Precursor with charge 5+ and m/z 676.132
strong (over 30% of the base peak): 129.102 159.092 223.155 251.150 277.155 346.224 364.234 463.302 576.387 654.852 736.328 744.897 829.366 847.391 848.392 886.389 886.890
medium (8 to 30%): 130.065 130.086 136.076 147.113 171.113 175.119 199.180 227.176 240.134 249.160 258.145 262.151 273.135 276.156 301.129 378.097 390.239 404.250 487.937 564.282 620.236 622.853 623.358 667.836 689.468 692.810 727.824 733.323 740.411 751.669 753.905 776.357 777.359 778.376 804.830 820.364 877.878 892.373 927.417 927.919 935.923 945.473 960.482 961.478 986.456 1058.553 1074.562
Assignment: HLIVLINKM[Oxidation]DDPTVNWSNERYEEC[Carbamidomethyl]KEK
Confidence: confident, 99%
Mods: oxidation on M9 and carbamidomethylation on C24; Chemical formula: C146H230N40O48S2; Theoretical neutral mass: 3375.6228 Da; Protein match: Eukaryotic peptide chain release factor GTP-binding subunit ERF3A (GSPT1, P15170); Protein's organism: Homo sapiens
What each peak is: 147.11 -> y1 | 276.16 -> y2 | 404.25 -> y3 | 564.28 -> y4 | 692.81 -> y10 2+ | 736.33 -> y11 2+ | 829.37 -> y12 2+ | 886.39 -> y13 2+ | 935.92 -> y14 2+ | 986.46 -> y15 2+ | 251.15 -> b2 | 364.23 -> b3 | 463.30 -> b4 | 576.39 -> b5 | 689.47 -> b6 | 654.85 -> b11 2+ | 753.91 -> b13 2+ | 129.10 -> y1-H2O | 130.09 -> y1-NH3 | 258.15 -> y2-H2O | 820.36 -> y12-H2O 2+ | 877.88 -> y13-NH3 2+ | 927.42 -> y14-NH3 2+ | 346.22 -> b3-H2O | 744.90 -> b13-H2O 2+ | 223.16 -> a2 | 199.18 -> internal-LI-CO | 227.18 -> internal-LI | 273.14 -> internal-NW-CO | 301.13 -> internal-NW | 378.10 -> internal-M[Oxidation]DD | 136.08 -> immonium Y | 159.09 -> immonium W | 886.89 -> y13 2+ 13C | 927.92 -> y14-NH3 2+ 13C

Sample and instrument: organism=Homo sapiens. Experimental condition: clinical group: histologically normal; time: fetal; material: ovary; extract: basic reversed-phase peptide fractionation; method: basic reversed-phase fractionation, LTQ Orbitrap Elite; fraction: 01. Protein cleavage by trypsin. Fragmented by HCD.